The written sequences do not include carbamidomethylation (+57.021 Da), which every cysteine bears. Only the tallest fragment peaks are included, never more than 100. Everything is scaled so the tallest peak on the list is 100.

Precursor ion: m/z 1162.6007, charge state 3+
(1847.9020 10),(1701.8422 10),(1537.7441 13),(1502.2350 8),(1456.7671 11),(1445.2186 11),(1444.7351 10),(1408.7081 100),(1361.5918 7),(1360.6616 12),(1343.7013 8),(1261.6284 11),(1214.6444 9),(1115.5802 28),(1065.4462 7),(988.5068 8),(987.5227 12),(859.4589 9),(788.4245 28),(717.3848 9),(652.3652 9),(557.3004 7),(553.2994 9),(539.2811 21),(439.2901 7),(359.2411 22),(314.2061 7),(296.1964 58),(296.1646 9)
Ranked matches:
#1 ITVVADAPPTPAEFKTFEDLEVQQAATAADLAR, high
Modified residues: none | Molecular formula: C155H245N39O52 | Monoisotopic mass: 3484.7726 Da | Cleavages seen: 12 of 32 | Source protein: Uncharacterized protein (CCNA_00636, A0A0H3C692) | Location: 214-246 | Taxon: Caulobacter vibrioides
Peak assignments:
296.20 → b3-18
314.21 → b3
359.24 → y3
652.37 → b7-18
717.38 → y7
788.42 → y8
859.46 → y9
987.52 → y10
1115.58 → y11
1214.64 → y12
1343.70 → y13
1408.71 → y26^2
1456.77 → y14
1847.90 → y17

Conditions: Material from Caulobacter vibrioides was analysed. Conditions of this sample: strain: NA1000 derivative; material: cells; extract: anti-FLAG co-immunoprecipitation after formaldehyde crosslinking. Cleavage enzyme: trypsin. Which instrument and fragmentation? Q Exactive Plus and HCD.